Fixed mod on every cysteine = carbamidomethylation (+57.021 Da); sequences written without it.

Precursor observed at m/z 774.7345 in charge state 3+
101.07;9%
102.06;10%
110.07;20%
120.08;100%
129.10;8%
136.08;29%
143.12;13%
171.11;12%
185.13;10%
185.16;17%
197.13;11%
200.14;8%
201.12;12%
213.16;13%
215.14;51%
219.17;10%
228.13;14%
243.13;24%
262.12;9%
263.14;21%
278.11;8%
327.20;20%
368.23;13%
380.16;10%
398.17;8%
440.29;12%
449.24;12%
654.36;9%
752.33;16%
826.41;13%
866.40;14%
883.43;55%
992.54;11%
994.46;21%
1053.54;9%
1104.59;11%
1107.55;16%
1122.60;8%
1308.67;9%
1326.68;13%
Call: ELFSPLHALNFGIGGDGTQHVL
Certainty: 90%
Theoretical neutral mass: 2321.1804 Da | Precursor mass error: +0.5 ppm | Matched intensity: 65% | Protein: Platelet-activating factor acetylhydrolase IB subunit alpha1 (PAFAH1B3, Q15102) | Location: 60-81
Ion assignments: y3 +HVL 368.23 | y6 +GTQ 654.36 | y8 +GD 826.41 | y9 +G 883.43 | y11 +GI 1053.54 | b2 +EL 243.13 | b10 1122.60 | b12 +FG 1326.68 | y2-H2O 213.16 | y9-NH3 866.40 | b10-H2O 1104.59 | b12-H2O 1308.67 | a1 102.06 | a2 215.14 | internal GI-CO 143.12 | internal GI 171.11 | internal AL 185.13 | internal LN-CO 200.14 | internal LN 228.13 | internal NF 262.12 | Imm-Q 101.07 | Imm-H 110.07 | Imm-F 120.08

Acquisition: The sample was taken from Homo sapiens. Conditions of this sample: material: prostate tissue (FFPE radical prostatectomy); extract: whole cell protein extract, SAX fractionated; method: Super-SILAC spike-in reference, Q Exactive. Fragmentation = HCD.